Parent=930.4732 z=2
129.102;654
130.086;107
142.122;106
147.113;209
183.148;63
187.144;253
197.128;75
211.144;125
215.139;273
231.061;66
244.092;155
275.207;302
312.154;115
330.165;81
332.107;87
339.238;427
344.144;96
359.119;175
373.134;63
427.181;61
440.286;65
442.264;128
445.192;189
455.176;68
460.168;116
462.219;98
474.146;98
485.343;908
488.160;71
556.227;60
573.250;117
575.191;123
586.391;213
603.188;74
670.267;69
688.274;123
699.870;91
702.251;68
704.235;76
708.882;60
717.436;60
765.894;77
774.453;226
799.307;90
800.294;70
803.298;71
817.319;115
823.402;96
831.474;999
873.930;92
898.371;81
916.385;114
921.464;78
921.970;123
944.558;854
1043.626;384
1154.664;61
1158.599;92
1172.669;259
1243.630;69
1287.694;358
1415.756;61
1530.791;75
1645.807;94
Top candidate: LTDDQDEVLGGMTPLKK
Estimated probability: 99%
Molecular formula: C79H134N20O29S
Monoisotopic mass: 1858.9346 Da
Precursor mass error: -1.5 ppm
Matched intensity: 91%
Backbone bonds with an ion: 15 of 16
Identified fragments: y1-H2O = 129.102, y1-NH3 = 130.086, y1 = 147.113, PL-CO internal = 183.148, a2 = 187.144, b2-H2O = 197.128, PL internal = 211.144, b2 = 215.139, DD internal = 231.061, DQ internal = 244.092, y2 = 275.207, b3-H2O = 312.154, b3 = 330.165, TDD internal = 332.107, PLK internal = 339.238, DEV internal = 344.144, DDQ internal = 359.119, QDE internal = 373.134, b4-H2O = 427.181, TPLK internal = 440.286, b4 = 445.192, TDDQ internal = 460.168, DDQD internal = 474.146, y4 = 485.343, DQDE internal = 488.160, b5-NH3 = 556.227, b5 = 573.250, y5 = 586.391, b6-H2O = 670.267, b6 = 688.274, y13-NH3²⁺ = 699.870, y6 = 717.436, y14²⁺ = 765.894, y7 = 774.453, b7-H2O = 799.307, b7-NH3 = 800.294, b7 = 817.319, y15²⁺ = 823.402, y8 = 831.474, y16²⁺ = 873.930, b8-H2O = 898.371, b8 = 916.385, prec-H2O²⁺ = 921.464, prec-H2O²⁺+i = 921.970, y9 = 944.558, y10 = 1043.626, y11-H2O = 1154.664, y11 = 1172.669, y12 = 1287.694, y13 = 1415.756, y14 = 1530.791, y15 = 1645.807

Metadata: Sample species: Homo sapiens. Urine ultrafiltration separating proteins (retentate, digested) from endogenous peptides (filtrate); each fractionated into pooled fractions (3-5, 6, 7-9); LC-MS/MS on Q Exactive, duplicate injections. Experimental condition: material: urine; clinical group: healthy; extract: protein fraction (ultrafiltration retentate, digested); fraction: fraction 6; method: LC-MS/MS, Q Exactive. The fragmentation method was HCD.